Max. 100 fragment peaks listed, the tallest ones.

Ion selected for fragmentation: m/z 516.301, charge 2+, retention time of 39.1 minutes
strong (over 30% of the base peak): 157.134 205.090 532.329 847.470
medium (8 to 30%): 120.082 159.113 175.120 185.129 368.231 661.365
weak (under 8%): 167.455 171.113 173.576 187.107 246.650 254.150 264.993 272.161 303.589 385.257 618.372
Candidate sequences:
* AISVEFPIR - very strong, 99%
Modifications: none
Peak assignments: y1 175.120; y3 385.257; y4 532.329; y5 661.365; y7 847.470; b2 185.129; b3 272.161; y3-NH3 368.231; b3-H2O 254.150; a2 157.134; int(SV-CO) 159.113; int(SV) 187.107; Imm-F 120.082

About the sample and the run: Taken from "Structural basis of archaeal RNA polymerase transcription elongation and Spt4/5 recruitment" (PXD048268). The sample analysed here came from Pyrococcus furiosus. Recorded for this sample: material: His-tag affinity eluate from cell lysate; genotype: His-tagged rpoD (RNA polymerase subunit D); treatment: pulldown bait: His-tagged RNA polymerase; time: 12 hours growth; medium: half-strength SME with yeast extract, peptone, pyruvate; setting: 95 °C, anaerobic. The digesting enzyme was trypsin. The instrument used was Q Exactive HF.